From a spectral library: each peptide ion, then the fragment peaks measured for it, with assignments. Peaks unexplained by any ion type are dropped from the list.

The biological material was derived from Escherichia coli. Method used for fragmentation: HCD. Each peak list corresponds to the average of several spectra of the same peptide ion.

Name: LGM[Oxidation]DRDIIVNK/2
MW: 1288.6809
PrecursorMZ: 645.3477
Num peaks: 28
104.053 9 imm M
129.102 100 y1-18
130.086 21 y1-17
147.113 45 y1
171.113 4 b2
243.145 7 y2-18
244.129 23 y2-17
261.156 63 y2
262.155 7 y2 isotope
360.224 21 y3
409.198 5 b7^2
613.349 45 p-64^2
636.837 7 p-17^2
640.306 5 b6-64
704.302 8 b6
753.388 6 b7-64
789.389 6 a7
817.387 23 b7
866.474 17 b8-64
902.476 8 a8
930.472 37 b8
965.542 21 b9-64
1001.544 11 a9
1029.540 30 b9
1079.583 8 b10-64
1080.572 10 b10-64 isotope
1143.581 9 b10
1144.571 10 b10 isotope
Confidence: 0.99